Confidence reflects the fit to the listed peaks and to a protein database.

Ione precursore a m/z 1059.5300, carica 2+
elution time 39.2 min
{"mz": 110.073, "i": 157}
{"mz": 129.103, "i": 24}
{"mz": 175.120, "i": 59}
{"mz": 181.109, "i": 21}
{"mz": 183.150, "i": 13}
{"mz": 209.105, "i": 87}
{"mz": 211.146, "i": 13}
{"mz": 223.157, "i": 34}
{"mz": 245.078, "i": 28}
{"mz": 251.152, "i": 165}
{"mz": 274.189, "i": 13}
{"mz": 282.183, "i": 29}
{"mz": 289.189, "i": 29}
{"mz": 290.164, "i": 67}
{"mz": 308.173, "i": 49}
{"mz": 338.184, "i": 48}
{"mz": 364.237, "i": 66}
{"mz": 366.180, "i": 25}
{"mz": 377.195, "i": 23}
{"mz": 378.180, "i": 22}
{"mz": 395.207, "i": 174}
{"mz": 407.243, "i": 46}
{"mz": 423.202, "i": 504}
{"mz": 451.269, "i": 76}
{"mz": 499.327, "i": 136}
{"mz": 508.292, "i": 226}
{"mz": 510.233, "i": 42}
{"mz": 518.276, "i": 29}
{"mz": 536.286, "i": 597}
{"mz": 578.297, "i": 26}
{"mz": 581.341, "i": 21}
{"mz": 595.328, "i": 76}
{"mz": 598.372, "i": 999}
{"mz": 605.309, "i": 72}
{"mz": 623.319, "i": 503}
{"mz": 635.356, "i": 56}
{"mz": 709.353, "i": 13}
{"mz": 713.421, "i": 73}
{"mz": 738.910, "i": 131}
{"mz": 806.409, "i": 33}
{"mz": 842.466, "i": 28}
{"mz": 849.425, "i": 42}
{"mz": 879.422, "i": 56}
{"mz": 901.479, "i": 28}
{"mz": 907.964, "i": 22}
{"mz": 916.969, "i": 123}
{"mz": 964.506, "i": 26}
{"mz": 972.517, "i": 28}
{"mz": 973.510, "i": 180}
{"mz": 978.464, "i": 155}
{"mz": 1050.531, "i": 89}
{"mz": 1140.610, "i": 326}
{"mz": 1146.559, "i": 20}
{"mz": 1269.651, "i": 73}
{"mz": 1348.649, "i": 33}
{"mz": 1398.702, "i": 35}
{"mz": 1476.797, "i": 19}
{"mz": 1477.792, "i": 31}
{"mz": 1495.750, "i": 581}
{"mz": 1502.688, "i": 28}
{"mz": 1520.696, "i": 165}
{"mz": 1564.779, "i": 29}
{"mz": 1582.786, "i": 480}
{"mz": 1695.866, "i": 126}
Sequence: GDIHLSPEEPAASTDPNIVR - 90%
Molecular formula: C90H144N26O33
Calculated monoisotopic mass: 2117.0389 Da
Mass error: +3.1 ppm
Intensity explained: 84%
Bond coverage: 13 of 19
From protein: Transcription initiation factor TFIID subunit 7-like (TAF7L, Q5H9L4)
Taxon: Homo sapiens
Order not fixed by the main ion series: G1-D2, P10-A11, S13-D15, P16-I18
Peak annotations:
  598.37 y5
  536.29 b5
  1495.75 y14
  423.20 b4
  623.32 b6
  1582.79 y15
  1140.61 y11
  508.29 a5
  973.51 y18++
  395.21 a4
  251.15 internal-IH
  1520.70 b15
  110.07 imm H
  978.46 b9
  1695.87 y16
  916.97 y17++
  1050.53 precursor-H2O++
  595.33 a6
  451.27 internal-IHLS
  1269.65 y12
  605.31 b6-H2O
  364.24 internal-IHL
  175.12 y1
  338.18 internal-HLS
  1398.70 y13
  223.16 internal-IH-CO
  1564.78 y15-H2O
  518.28 b5-H2O
  972.52 y9
  901.48 y8
  1502.69 b15-H2O
  964.51 y18-H2O++
  366.18 internal-DIH
  907.96 y17-H2O++
  581.34 y5-NH3
  1146.56 b11
  274.19 y2

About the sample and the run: Sample from Homo sapiens. Fragmentation method: HCD.